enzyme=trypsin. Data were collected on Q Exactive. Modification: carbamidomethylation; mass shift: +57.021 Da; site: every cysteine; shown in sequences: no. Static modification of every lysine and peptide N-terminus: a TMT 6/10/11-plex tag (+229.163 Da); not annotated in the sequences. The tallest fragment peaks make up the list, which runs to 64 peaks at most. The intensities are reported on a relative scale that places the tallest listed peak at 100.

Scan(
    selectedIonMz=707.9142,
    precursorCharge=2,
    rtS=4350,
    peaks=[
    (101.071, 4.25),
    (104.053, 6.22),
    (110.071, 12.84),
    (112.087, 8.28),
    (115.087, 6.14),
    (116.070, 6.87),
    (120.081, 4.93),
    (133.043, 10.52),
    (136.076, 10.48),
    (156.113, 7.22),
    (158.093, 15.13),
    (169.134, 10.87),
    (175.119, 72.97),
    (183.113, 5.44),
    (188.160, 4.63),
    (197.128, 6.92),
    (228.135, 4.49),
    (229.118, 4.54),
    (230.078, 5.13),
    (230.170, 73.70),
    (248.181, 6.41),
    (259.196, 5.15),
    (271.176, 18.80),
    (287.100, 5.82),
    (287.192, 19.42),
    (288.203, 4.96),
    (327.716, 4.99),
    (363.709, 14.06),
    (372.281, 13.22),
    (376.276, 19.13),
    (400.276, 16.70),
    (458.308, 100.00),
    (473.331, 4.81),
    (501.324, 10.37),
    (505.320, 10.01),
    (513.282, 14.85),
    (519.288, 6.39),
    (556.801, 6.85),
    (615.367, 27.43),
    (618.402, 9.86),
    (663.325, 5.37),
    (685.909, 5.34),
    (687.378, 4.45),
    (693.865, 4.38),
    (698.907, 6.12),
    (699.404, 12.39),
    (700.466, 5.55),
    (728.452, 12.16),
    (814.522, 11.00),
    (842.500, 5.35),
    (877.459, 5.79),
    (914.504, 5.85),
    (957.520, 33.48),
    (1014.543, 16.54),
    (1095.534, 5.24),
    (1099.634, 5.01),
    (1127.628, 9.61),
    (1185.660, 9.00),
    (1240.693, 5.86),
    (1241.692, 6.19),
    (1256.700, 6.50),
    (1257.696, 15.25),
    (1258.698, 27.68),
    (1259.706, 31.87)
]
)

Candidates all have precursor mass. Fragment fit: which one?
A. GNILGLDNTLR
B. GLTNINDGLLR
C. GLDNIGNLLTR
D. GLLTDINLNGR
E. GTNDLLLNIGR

Answer B: GLTNINDGLLR. Matched b and y ions by option: 5 for A, 14 for B, 4 for C, 4 for D and 3 for E.

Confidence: 99%
Labelled peaks: y1 at 175.119; y2 at 288.203; y4 at 458.308; y6 at 687.378; y8 at 914.504; b1 at 287.192; b2 at 400.276; b3 at 501.324; b4 at 615.367; b5 at 728.452; b6 at 842.500; b7 at 957.520; b8 at 1014.543; b9 at 1127.628; y1-NH3 at 158.093; y2-NH3 at 271.176; a1 at 259.196; a2 at 372.281; a3 at 473.331; a9 at 1099.634; precursor-H2O++ at 698.907; precursor-NH3++ at 699.404; int(NI) at 228.135; int(ND) at 230.078; int(NDG) at 287.100; imm(R-NH3) at 112.087; whole tag at 230.170